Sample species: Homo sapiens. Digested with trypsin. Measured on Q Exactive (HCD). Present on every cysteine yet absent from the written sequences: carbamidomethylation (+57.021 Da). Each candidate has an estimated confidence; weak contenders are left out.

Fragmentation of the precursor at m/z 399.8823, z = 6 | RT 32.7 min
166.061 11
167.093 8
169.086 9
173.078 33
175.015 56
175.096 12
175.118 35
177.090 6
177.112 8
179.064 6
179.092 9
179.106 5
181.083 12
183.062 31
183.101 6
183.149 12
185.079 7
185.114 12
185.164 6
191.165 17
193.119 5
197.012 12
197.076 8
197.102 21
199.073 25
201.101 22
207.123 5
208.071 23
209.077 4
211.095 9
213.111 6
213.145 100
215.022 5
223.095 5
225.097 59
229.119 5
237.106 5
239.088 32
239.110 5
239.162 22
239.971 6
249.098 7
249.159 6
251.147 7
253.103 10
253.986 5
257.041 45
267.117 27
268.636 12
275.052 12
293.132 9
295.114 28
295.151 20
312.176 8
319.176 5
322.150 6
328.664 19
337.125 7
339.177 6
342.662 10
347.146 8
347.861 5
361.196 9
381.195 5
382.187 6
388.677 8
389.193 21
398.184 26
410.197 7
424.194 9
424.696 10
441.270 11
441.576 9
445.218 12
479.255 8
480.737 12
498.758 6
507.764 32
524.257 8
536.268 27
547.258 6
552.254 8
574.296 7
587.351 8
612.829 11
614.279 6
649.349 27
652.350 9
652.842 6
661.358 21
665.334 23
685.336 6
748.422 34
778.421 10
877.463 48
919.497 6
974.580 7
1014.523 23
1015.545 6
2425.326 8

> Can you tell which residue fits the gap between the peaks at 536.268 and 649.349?
A difference of 113.081 is observed; it matches leucine or isoleucine (L/I), residue mass 113.084.

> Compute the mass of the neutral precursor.
2393.250 Da. Working: subtract the proton mass 1.00728 from the m/z, then multiply by 6.

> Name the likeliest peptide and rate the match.
ASHPGPHYLLPPIHEVIHSHR [confident, 99%]

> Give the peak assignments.
y_1	175.12
y_4²⁺	268.64
y_2-NH3	295.15
y_2	312.18
internal SHP	322.15
b_7²⁺	342.66
y_3-H2O	381.20
y_3-NH3	382.19
internal HPGP	389.19
internal PHY	398.18
b_8²⁺	424.19
b_9²⁺	480.74
y_8-H2O²⁺	498.76
y_8²⁺	507.76
y_4	536.27
b_6	547.26
internal PGPHY	552.25
internal PPIHE	574.30
y_10²⁺	612.83
y_5	649.35
y_11-H2O²⁺	652.35
y_11-NH3²⁺	652.84
y_11²⁺	661.36
internal PGPHYL	665.33
y_6	748.42
y_7	877.46
y_8	1014.52

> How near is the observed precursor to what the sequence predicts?
m/z (calc) = 399.8824; error = -0.2 ppm.